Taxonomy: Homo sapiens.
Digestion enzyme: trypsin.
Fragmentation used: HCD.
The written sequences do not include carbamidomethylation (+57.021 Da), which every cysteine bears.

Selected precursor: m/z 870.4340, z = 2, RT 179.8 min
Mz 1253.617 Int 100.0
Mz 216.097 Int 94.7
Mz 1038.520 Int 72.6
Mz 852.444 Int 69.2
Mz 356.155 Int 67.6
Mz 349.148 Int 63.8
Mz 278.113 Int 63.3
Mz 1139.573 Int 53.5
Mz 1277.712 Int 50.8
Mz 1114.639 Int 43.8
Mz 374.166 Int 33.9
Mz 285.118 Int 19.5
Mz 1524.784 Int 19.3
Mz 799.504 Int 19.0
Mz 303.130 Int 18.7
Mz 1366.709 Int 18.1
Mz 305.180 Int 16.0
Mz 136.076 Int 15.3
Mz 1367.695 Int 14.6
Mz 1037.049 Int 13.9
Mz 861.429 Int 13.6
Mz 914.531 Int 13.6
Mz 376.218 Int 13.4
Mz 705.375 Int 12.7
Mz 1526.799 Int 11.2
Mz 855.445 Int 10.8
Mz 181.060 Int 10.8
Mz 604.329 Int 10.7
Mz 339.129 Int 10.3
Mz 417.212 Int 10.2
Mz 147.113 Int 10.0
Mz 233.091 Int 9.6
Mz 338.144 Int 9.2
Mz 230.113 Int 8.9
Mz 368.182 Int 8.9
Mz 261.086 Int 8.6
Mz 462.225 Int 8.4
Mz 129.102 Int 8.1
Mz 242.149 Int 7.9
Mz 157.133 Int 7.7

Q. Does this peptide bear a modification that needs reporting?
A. No reportable modification.

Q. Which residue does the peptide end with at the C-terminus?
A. Lysine, K.

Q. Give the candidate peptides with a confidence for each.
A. SQSAINTWFTDLAGTK
Match confidence: 99%

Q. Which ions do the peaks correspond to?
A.
| m/z | ion |
|---|---|
| 129.102 | y1-H2O |
| 147.113 | y1 |
| 216.097 | b2 |
| 230.113 | AGT internal |
| 242.149 | LAG internal |
| 285.118 | b3-H2O |
| 303.130 | b3 |
| 305.180 | y3 |
| 356.155 | b4-H2O |
| 374.166 | b4 |
| 376.218 | y4 |
| 604.329 | y6 |
| 705.375 | y7 |
| 852.444 | y8 |
| 861.429 | precursor-H2O++ |
| 1038.520 | y9 |
| 1139.573 | y10 |
| 1253.617 | y11 |
| 1366.709 | y12 |